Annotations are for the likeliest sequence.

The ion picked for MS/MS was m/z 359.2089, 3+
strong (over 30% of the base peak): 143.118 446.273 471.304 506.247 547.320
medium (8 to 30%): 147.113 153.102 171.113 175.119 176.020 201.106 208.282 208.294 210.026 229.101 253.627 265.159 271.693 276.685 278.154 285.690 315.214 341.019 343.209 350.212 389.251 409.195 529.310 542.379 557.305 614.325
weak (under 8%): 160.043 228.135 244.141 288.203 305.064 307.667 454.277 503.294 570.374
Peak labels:
- 147.113: y1
- 244.141: b2
- 253.627: y4^2+
- 276.685: b5-18^2+
- 278.154: y2
- 285.690: b5^2+
- 315.214: a3
- 343.209: b3
- 409.195: y3
- 454.277: b4-17
- 471.304: b4
- 506.247: y4
- 542.379: a5
- 570.374: b5
Proposed peptide: RSVKVPMMK
Match confidence: 0.99
Calculated mass: 1074.6042 Da; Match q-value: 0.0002; Observed mass: 1074.605 Da; Residues whose order the peaks leave open: R1-S2

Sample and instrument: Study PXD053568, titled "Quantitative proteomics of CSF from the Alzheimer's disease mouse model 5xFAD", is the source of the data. Sample species: Mus musculus. Recorded for this sample: material: cerebrospinal fluid. Protease: trypsin. Fragmentation by HCD; spectra measured on Q Exactive HF.